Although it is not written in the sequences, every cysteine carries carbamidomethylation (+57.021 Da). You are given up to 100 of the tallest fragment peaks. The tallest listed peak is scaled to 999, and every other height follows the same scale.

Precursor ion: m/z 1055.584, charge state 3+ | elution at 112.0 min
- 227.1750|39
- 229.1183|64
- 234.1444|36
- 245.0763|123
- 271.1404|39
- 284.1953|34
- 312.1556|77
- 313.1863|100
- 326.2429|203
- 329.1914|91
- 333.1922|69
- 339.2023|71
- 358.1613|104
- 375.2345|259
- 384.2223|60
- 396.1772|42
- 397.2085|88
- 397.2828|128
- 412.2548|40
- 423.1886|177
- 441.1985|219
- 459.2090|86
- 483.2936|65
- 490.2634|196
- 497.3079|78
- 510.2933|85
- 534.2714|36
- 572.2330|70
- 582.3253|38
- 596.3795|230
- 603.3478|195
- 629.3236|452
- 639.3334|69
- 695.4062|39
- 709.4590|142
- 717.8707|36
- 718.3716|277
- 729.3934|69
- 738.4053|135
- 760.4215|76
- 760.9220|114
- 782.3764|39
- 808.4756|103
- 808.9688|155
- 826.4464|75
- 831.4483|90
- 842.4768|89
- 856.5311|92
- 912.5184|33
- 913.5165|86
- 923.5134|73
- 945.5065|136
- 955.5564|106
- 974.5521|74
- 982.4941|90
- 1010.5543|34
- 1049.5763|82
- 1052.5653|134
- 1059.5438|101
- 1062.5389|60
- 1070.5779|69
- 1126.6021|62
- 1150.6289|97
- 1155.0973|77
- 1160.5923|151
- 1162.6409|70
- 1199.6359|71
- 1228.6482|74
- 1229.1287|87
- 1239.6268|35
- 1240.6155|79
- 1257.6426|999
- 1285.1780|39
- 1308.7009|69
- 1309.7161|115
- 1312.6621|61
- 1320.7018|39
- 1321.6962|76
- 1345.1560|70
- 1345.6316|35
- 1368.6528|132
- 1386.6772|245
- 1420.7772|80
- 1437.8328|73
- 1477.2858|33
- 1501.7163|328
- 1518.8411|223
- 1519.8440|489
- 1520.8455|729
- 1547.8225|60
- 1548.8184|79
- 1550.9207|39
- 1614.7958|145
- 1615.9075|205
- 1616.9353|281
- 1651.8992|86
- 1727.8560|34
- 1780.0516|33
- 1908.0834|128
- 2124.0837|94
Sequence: VLLAQALFGKPEGLLLDEPTNNLDIDSIR, 99%
PTMs: none; Bond coverage: 21 of 28; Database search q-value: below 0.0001; Observed mass: 3163.730 Da; Order not fixed by the main ion series: V1-L3, P11-L14, S27-R29
Annotated peaks:
- internal LL, 227.1750
- internal LD, 229.1183
- internal AQA, 271.1404
- internal GLL, 284.1953
- internal LAQ, 313.1863
- b3, 326.2429
- internal FGK, 333.1922
- y3, 375.2345
- internal LAQA, 384.2223
- b4, 397.2828
- y4, 490.2634
- b6, 596.3795
- y5, 603.3478
- y11(2+), 629.3236
- b7, 709.4590
- y6, 718.3716
- y7, 831.4483
- b8, 856.5311
- y8, 945.5065
- parent-H2O(3+), 1049.5763
- y9, 1059.5438
- y19(2+), 1062.5389
- y20(2+), 1126.6021
- y21(2+), 1155.0973
- y10, 1160.5923
- y22(2+), 1228.6482
- y11-H2O, 1239.6268
- y11-NH3, 1240.6155
- y11, 1257.6426
- y23(2+), 1285.1780
- y24(2+), 1320.7018
- y12-H2O, 1368.6528
- y12, 1386.6772
- b14, 1437.8328
- y13, 1501.7163
- b15, 1550.9207
- y14, 1614.7958
- y15, 1727.8560
- b18, 1908.0834
- y19, 2124.0837
Probable co-eluting peptide: EDLTMPISEQLIVELYSK, charge 2, m/z 1054.55; its peaks: y2 234.1444, b2 245.0763, b3 358.1613, y3 397.2085, b4 459.2090, y4 510.2933, y5 639.3334, y6 738.4053, y11 1308.7009, y13 1518.8411

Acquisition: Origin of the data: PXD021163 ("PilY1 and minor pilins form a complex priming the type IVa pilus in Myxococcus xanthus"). Biological source: Myxococcus xanthus DK 1622. The sample: strain: DK1622 derivative. The protein sample was treated with trypsin for digestion. Spectra from Q Exactive.